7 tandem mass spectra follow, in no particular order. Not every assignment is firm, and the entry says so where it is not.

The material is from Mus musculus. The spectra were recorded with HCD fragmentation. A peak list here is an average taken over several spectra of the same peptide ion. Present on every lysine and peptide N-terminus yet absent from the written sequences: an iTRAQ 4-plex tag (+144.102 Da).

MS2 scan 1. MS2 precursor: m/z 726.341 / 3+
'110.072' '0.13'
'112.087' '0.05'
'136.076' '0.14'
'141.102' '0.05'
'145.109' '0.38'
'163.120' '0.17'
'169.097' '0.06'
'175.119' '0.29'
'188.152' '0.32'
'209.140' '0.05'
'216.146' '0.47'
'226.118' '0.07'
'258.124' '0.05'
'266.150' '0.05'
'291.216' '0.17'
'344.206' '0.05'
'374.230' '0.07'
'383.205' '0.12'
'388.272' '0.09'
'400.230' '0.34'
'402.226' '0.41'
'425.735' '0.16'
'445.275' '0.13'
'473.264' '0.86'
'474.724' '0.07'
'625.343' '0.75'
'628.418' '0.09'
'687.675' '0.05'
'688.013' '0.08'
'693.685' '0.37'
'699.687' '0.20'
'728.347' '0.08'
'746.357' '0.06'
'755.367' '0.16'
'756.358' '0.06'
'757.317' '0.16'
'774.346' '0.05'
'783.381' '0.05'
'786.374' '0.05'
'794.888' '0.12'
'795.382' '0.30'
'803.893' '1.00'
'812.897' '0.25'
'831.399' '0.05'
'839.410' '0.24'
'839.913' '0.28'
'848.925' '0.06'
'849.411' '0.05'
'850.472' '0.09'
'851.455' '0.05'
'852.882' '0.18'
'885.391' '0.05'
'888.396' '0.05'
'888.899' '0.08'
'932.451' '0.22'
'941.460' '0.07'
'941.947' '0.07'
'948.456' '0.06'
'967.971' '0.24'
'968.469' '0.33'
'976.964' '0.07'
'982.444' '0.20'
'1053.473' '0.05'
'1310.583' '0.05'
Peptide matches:
1. AWAPPASSMADRS(ph)PQPQR (prob. 98%)
Mods: phosphorylation on S13
Share of listed intensity explained: 65%
Order taken from the database: P4-D11, R12-S13, P14-Q15, P16-Q17
Ions assigned: 112.087 [imm R-NH3], 141.102 [int. AP-CO], 145.109 [tag ion], 169.097 [int. AP], 175.119 [y1], 188.152 [a1], 216.146 [b1], 226.118 [int. PQ], 258.124 [int. WA], 266.150 [int. APP], 374.230 [a2], 383.205 [y3-NH3], 400.230 [y3], 402.226 [b2], 425.735 [y7-H3PO4 2+], 473.264 [b3], 474.724 [y7 2+], 625.343 [y5], 693.685 [prec-H3PO4 3+], 755.367 [y14-H3PO4 2+], 803.893 [y15-H3PO4 2+], 839.410 [y16-H3PO4 2+], 839.913 [y16-H3PO4 2+ isotope], 850.472 [y7-H3PO4], 852.882 [y15 2+], 888.396 [y16 2+], 888.899 [y16 2+ isotope], 932.451 [y17-H3PO4 2+]

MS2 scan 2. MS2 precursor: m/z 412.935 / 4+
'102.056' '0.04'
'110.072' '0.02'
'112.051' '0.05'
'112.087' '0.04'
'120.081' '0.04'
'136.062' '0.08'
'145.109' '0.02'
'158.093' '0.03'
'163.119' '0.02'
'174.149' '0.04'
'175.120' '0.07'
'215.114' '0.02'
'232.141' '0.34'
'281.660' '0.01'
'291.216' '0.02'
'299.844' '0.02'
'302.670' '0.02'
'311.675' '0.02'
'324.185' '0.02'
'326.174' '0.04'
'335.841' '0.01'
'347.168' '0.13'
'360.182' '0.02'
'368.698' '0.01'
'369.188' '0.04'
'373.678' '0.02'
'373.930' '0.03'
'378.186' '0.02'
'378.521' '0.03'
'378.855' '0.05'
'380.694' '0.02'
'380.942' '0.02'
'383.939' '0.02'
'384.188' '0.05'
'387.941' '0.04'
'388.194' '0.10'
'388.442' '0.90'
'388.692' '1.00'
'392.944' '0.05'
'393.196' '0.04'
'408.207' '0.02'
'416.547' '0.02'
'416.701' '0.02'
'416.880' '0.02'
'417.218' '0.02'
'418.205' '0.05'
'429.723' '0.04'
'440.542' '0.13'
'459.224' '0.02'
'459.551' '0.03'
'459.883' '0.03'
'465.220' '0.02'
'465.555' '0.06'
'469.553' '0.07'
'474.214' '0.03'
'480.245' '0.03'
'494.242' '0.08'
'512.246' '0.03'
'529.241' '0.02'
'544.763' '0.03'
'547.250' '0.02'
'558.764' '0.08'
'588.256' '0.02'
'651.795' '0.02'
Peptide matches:
1. S(ph)FSRDREEADGR (prob. 70%)
2. SFS(ph)RDREEADGR (prob. 30%)
Ions assigned (first sequence): 102.056 [imm E], 112.087 [imm R-NH3], 120.081 [imm F], 145.109 [tag ion], 158.093 [y1-NH3], 175.120 [y1], 215.114 [y2-NH3], 232.141 [y2], 302.670 [b4-H3PO4 2+], 347.168 [y3], 360.182 [b5-H3PO4 2+], 388.442 [prec-H3PO4 4+], 388.692 [prec-H3PO4 4+ isotope], 416.701 [y7 2+], 418.205 [y4], 474.214 [y8 2+], 529.241 [y5-H2O], 547.250 [y5]

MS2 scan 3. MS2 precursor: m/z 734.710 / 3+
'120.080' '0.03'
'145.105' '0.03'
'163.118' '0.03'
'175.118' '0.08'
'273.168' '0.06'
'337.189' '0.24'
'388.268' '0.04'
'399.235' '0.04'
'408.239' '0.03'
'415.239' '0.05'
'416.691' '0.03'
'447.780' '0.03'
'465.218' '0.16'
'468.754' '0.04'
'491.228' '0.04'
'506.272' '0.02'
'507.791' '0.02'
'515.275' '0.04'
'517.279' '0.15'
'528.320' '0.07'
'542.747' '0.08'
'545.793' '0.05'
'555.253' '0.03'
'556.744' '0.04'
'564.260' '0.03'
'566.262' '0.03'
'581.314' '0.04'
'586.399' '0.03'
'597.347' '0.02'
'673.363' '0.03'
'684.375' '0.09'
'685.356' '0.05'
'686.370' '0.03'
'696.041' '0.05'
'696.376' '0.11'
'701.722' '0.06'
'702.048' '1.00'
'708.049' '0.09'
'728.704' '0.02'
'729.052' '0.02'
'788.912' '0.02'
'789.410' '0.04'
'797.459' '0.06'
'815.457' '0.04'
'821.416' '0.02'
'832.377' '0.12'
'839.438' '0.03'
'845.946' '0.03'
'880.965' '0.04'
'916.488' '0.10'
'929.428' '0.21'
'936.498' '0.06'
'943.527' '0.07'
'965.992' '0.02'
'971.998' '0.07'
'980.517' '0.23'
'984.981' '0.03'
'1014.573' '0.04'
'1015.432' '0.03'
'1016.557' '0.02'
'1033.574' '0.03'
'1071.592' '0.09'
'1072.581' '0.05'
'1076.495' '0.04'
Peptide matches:
1. QAALSSLQAGPPPS(ph)PSTGRR (prob. 95%)
Mods: phosphorylation on S14
Share of listed intensity explained: 60%
Order taken from the database: S5-L7, P11-S14, P15-R19
Ions assigned: 145.105 [tag ion], 175.118 [y1], 273.168 [b1], 337.189 [y6 2+], 415.239 [b3], 468.754 [y9-H3PO4 2+], 517.279 [y10-H3PO4 2+], 528.320 [b4], 545.793 [y11-H3PO4 2+], 566.262 [y10 2+], 581.314 [y12-H3PO4 2+], 597.347 [b5-H2O], 673.363 [y6], 684.375 [b6-H2O], 685.356 [b6-NH3], 686.370 [b6-NH3 isotope], 702.048 [prec-H3PO4 3+], 728.704 [prec-H2O 3+], 729.052 [prec-NH3 3+], 788.912 [y16-H3PO4 2+], 789.410 [y16-H3PO4 2+ isotope], 797.459 [b7-H2O], 815.457 [b7], 839.438 [y8-H3PO4], 880.965 [y18-H3PO4 2+], 916.488 [y19-H3PO4 2+], 936.498 [y9-H3PO4], 943.527 [b8], 1014.573 [b9], 1033.574 [y10-H3PO4], 1071.592 [b10], 1072.581 [b10 isotope]

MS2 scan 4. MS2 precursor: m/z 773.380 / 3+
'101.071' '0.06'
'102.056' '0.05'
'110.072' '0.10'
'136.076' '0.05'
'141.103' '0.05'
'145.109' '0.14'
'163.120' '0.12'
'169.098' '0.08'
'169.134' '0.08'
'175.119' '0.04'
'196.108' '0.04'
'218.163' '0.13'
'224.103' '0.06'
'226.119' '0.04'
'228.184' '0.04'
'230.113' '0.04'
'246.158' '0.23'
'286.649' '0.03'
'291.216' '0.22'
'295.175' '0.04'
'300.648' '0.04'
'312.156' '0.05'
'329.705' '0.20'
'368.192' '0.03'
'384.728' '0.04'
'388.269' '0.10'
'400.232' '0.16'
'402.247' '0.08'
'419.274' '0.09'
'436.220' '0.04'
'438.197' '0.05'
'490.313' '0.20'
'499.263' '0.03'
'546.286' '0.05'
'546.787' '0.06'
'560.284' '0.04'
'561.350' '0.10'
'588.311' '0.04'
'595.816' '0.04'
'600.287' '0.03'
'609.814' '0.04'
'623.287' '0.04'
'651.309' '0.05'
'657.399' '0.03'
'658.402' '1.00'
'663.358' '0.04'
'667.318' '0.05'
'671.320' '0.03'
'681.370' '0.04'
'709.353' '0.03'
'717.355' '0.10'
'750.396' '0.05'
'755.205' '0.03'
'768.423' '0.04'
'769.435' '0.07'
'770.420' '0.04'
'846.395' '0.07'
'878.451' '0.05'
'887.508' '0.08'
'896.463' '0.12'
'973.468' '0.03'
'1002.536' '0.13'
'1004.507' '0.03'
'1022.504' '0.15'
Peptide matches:
1. TPGPPSSQGS(ph)PVDTQPAAQK (prob. 99%)
Mods: phosphorylation on S10
Share of listed intensity explained: 67%
Order taken from the database: P2-G3, P4-S6, S7-Q8, G9-V12, T14-Q15
Ions assigned: 101.071 [imm Q], 141.103 [int. PA-CO], 145.109 [tag ion], 169.098 [int. PA], 218.163 [a1], 226.119 [int. QP], 230.113 [int. TQ], 246.158 [b1], 291.216 [y1], 312.156 [int. PVD], 329.705 [y5 2+], 368.192 [int. QPAA], 400.232 [b3], 402.247 [y2-NH3], 419.274 [y2], 436.220 [int. PGPPS], 490.313 [y3], 561.350 [y4], 658.402 [y5], 663.358 [b6-H2O], 681.370 [b6], 750.396 [b7-H2O], 769.435 [y6-NH3], 878.451 [b8-H2O], 887.508 [y7], 896.463 [b8], 1002.536 [y8], 1022.504 [b10-H3PO4]

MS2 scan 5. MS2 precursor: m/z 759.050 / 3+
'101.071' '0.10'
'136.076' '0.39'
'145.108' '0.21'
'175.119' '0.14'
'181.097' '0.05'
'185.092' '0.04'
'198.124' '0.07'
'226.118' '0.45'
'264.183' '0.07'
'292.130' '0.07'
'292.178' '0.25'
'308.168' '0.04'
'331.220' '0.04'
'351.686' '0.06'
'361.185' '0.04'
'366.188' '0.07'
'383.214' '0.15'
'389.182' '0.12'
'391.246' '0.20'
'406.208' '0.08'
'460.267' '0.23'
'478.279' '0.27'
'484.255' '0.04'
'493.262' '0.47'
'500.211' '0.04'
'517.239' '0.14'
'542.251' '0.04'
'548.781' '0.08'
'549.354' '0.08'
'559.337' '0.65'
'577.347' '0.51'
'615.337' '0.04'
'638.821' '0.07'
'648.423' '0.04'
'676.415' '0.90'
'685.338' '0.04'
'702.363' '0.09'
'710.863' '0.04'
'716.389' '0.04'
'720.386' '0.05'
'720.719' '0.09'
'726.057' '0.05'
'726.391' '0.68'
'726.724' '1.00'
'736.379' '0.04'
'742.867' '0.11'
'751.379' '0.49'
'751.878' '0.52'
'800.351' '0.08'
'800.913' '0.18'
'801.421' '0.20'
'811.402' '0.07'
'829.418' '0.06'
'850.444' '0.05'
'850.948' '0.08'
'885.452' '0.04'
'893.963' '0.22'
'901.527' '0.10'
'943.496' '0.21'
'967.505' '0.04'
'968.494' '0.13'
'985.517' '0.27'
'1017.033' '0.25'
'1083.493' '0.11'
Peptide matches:
1. FVSVVPQYQPSVSSAGS(ph)RR (prob. 70%)
2. FVSVVPQYQPSVSS(ph)AGSRR (prob. 25%)
Ions assigned (first sequence): 101.071 [imm Q], 136.076 [imm Y], 145.108 [tag ion], 175.119 [y1], 185.092 [int. PS], 198.124 [int. PQ-CO], 226.118 [int. PQ], 264.183 [a1], 292.130 [int. QY], 292.178 [b1], 308.168 [y6-H3PO4 2+], 331.220 [y2], 351.686 [y7-H3PO4 2+], 389.182 [int. PQY], 391.246 [b2], 460.267 [b3-H2O], 478.279 [b3], 493.262 [y10-H3PO4 2+], 517.239 [int. PQYQ], 542.251 [y10 2+], 549.354 [a4], 559.337 [b4-H2O], 577.347 [b4], 615.337 [y6-H3PO4], 638.821 [y12-H3PO4 2+], 648.423 [a5], 676.415 [b5], 702.363 [y7-H3PO4], 726.391 [prec-H3PO4 3+], 726.724 [prec-H3PO4 3+ isotope], 751.379 [y14-H3PO4 2+], 751.878 [y14-H3PO4 2+ isotope], 800.913 [y15-H3PO4 2+], 801.421 [y15-H3PO4 2+ isotope], 850.444 [y16-H3PO4 2+], 850.948 [y16-H3PO4 2+ isotope], 893.963 [y17-H3PO4 2+], 901.527 [b7], 943.496 [y18-H3PO4 2+], 985.517 [y10-H3PO4], 1083.493 [y10]

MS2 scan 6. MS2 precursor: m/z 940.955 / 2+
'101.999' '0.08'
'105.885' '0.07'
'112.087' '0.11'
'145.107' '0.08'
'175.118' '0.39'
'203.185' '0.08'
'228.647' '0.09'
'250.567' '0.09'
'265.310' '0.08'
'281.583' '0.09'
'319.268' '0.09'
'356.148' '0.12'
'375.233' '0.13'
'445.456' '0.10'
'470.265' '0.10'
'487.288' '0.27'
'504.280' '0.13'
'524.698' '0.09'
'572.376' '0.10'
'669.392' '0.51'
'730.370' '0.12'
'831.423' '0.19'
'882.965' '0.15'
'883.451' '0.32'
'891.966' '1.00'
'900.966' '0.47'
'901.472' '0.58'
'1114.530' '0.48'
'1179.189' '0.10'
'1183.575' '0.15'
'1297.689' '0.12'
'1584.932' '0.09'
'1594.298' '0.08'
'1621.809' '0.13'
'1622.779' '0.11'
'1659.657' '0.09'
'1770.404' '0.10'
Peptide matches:
1. WRLS(ph)PGETPEESLR (prob. 99%)
Mods: phosphorylation on S4
Share of listed intensity explained: 53%
Order taken from the database: W1-R2, L3-S4, P5-E7, P9-E10, S12-L13
Ions assigned: 112.087 [imm R-NH3], 145.107 [tag ion], 175.118 [y1], 356.148 [int. PEE], 375.233 [y3], 470.265 [b2-NH3], 487.288 [b2], 504.280 [y4], 572.376 [a3], 669.392 [b4-H3PO4], 730.370 [y6], 831.423 [y7], 891.966 [prec-H3PO4 2+], 1114.530 [y10]

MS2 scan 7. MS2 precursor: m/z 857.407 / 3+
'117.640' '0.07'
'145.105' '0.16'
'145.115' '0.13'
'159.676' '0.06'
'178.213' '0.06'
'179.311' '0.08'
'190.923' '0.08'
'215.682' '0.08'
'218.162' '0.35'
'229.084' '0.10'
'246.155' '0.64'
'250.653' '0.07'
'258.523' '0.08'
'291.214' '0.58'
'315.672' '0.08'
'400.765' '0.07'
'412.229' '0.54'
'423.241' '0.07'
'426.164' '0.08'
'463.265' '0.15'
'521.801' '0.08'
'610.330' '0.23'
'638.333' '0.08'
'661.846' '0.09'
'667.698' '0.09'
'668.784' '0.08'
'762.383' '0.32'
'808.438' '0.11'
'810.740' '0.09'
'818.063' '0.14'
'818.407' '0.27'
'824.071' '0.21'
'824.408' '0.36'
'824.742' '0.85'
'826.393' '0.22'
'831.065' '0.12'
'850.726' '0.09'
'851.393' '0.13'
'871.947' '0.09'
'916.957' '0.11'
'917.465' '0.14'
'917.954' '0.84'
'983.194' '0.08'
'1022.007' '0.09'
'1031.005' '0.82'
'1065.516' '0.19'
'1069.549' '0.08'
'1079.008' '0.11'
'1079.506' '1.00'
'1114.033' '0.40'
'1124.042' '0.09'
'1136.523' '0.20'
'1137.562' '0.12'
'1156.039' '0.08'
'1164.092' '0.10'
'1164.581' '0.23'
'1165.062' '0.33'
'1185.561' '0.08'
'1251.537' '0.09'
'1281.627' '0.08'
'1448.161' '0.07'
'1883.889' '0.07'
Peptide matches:
1. TPS(ph)PEPVDKDFYSEFGDK (prob. 99%)
Mods: phosphorylation on S3
Share of listed intensity explained: 55%
Order taken from the database: P2-S3, P4-E5, P6-D8, F11-Y12, S13-E14, G16-D17
Ions assigned: 145.105 [tag ion], 218.162 [a1], 246.155 [b1], 291.214 [y1], 412.229 [b3-H3PO4], 426.164 [int. DFY], 463.265 [y3], 610.330 [y4], 638.333 [b5-H3PO4], 762.383 [y10 2+], 824.742 [prec-H3PO4 3+], 826.393 [y6], 851.393 [prec-H2O 3+], 917.954 [y13 2+], 1022.007 [y15-H2O 2+], 1031.005 [y15 2+], 1065.516 [y16-H3PO4 2+], 1114.033 [y17-H3PO4 2+], 1136.523 [y8], 1251.537 [y9]